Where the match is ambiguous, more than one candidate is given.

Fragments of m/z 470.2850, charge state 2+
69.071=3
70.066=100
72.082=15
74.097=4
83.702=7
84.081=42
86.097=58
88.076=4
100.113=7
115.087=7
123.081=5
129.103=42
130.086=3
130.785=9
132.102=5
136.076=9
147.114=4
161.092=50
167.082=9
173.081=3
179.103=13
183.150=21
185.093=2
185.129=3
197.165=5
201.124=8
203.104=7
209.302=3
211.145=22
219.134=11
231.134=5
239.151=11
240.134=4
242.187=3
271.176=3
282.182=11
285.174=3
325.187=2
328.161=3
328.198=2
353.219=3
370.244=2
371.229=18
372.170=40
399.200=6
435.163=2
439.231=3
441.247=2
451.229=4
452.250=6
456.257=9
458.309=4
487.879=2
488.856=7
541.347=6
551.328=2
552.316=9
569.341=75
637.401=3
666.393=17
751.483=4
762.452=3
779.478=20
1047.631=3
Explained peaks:
  161.092 y2
  371.229 y4
  328.198 b3
  456.257 b4
  569.341 b5
  285.174 b5²⁺
  666.393 b6
  779.478 b7
  353.219 y4-H2O
  239.151 b2-H2O
  240.134 b2-NH3
  439.231 b4-NH3
  551.328 b5-H2O
  552.316 b5-NH3
  325.187 b6-NH3²⁺
  762.452 b7-NH3
  541.347 a5
  751.483 a7
  183.150 int IP-CO
  185.129 int LA
  211.145 int IP
  282.182 int PLA
  328.161 int QAQ
  441.247 int QAQI
  70.066 Imm-P
  84.081 Imm-K-NH3
  86.097 Imm-L/I
Peptide candidates:
- KQAQIPLAA, near certain, 99%
Modified residues: none
Calculated mass: 938.5549 Da
Precursor error: +0.6 ppm
Cleavages seen: 5 of 8
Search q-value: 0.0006
From protein: Protein transport protein Sec24D (SEC24D, O94855)
Residues: 327-335
Protein's organism: Homo sapiens
Precursor neutral mass: 938.555 Da
Residues the ladder does not order: K1-A3

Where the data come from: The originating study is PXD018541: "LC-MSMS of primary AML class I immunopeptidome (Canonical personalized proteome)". This one is from Homo sapiens. Conditions of this sample: material: leukemic blasts; clinical group: acute myeloid leukemia; extract: MHC class I peptides. Keep in mind that nobody digested this sample with a protease before measuring it. The experiment used Q Exactive HF as its mass spectrometer.